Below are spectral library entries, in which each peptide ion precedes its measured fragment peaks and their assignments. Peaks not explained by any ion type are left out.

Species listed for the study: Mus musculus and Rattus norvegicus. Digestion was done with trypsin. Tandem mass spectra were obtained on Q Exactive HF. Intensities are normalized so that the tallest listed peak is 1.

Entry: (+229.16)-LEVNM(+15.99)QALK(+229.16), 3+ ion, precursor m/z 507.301
230.169 [0.675] "tag ion";
262.084 [0.018] "internal-NM(+15.99)";
276.099 [0.050] "internal-M(+15.99)Q";
315.257 [0.183] "a1";
343.252 [0.323] "b1";
376.273 [0.830] "y1";
444.300 [0.198] "a2";
472.294 [0.938] "b2";
489.357 [1.000] "y2";
543.368 [0.109] "a3";
553.351 [0.061] "b3-H2O";
560.394 [0.502] "y3";
571.362 [0.405] "b3";
657.409 [0.073] "a4";
671.425 [0.082] "y4-NH3";
685.404 [0.694] "b4";
688.452 [0.119] "y4";
768.441 [0.072] "b5-CH4SO";
832.439 [0.131] "b5"
Probability: 99%

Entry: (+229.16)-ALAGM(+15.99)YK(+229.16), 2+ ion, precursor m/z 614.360
136.075 [0.023] "immonium Y";
230.169 [0.309] "tag ion";
273.211 [0.160] "a1";
301.205 [0.203] "b1";
376.274 [0.056] "y1";
386.294 [0.059] "a2";
414.289 [0.090] "b2";
485.326 [0.054] "b3";
539.336 [0.037] "y2";
542.346 [0.031] "b4";
582.360 [1.000] "precursor-CH4SO^2";
679.396 [0.025] "y4-CH4SO";
743.391 [0.021] "y4";
750.433 [0.031] "y5-CH4SO";
814.429 [0.023] "y5";
863.515 [0.024] "y6-CH4SO"
Probability: 90%
Could also be: (+229.16)-ALAM(+15.99)GYK(+229.16) (5%)

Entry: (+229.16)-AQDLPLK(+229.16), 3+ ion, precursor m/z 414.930
183.148 [0.089] "internal-LP-CO";
211.143 [0.011] "internal-LP";
230.169 [0.312] "tag ion";
273.211 [0.078] "a1";
293.708 [0.129] "y3^2";
301.205 [0.176] "b1";
376.273 [0.460] "y1";
401.268 [0.041] "a2";
429.263 [0.165] "b2";
489.357 [0.309] "y2";
527.263 [0.022] "b3-NH3";
544.289 [1.000] "b3";
586.409 [0.373] "y3";
629.378 [0.024] "a4";
657.373 [0.136] "b4"
Probability: 99%

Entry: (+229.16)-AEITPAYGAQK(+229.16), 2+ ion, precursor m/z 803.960
136.075 [0.032] "immonium Y";
141.101 [0.078] "internal-PA-CO";
169.096 [0.114] "internal-PA";
199.107 [0.024] "internal-TP";
221.090 [0.024] "internal-YG";
230.169 [1.000] "tag ion";
273.211 [0.215] "a1";
301.206 [0.373] "b1";
376.273 [0.190] "y1";
402.253 [0.347] "a2";
430.247 [0.749] "b2";
504.331 [0.114] "y2";
515.336 [0.154] "a3";
543.331 [0.298] "b3";
626.369 [0.029] "b4-H2O";
632.389 [0.147] "y4";
644.378 [0.326] "b4";
794.958 [0.180] "precursor-H2O^2";
795.453 [0.200] "y5";
812.470 [0.032] "b6";
963.540 [0.503] "y7";
1064.588 [0.189] "y8";
1177.676 [0.036] "y9";
1178.672 [0.044] "y9 isotope";
1231.645 [0.033] "b10"
Probability: 99%

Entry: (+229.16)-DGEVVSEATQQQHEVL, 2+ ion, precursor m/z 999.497
110.071 [0.679] "immonium H";
230.169 [0.156] "tag ion";
239.113 [0.095] "internal-HE-CO";
249.096 [0.242] "internal-HE-H2O";
257.123 [0.049] "internal-QQ";
267.107 [0.181] "internal-HE";
345.194 [0.220] "b1";
348.165 [0.075] "internal-HEV-H2O";
366.175 [0.064] "internal-HEV";
402.216 [0.088] "b2";
497.269 [0.086] "y4";
503.263 [0.238] "a3";
531.258 [1.000] "b3";
602.332 [0.233] "a4";
630.325 [0.614] "b4";
701.400 [0.084] "a5";
729.393 [0.474] "b5";
798.408 [0.070] "b6-H2O";
816.424 [0.071] "b6";
819.899 [0.380] "b13^2";
875.905 [0.088] "b14-NH3^2";
884.415 [0.934] "b14^2";
933.952 [0.544] "b15^2";
945.470 [0.204] "b7";
990.492 [0.092] "precursor-H2O^2";
990.987 [0.350] "precursor-NH3^2";
1016.509 [0.212] "b8";
1117.550 [0.093] "b9";
1245.613 [0.097] "b10";
1373.673 [0.075] "b11";
1501.723 [0.244] "b12"
Probability: 99%

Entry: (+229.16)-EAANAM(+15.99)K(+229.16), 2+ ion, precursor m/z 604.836
230.169 [0.255] "tag ion";
331.216 [0.065] "a1";
359.210 [0.119] "b1";
376.274 [0.020] "y1";
430.247 [0.092] "b2";
501.284 [0.037] "b3";
572.836 [1.000] "precursor-CH4SO^2";
615.324 [0.028] "b4"
Probability: 99%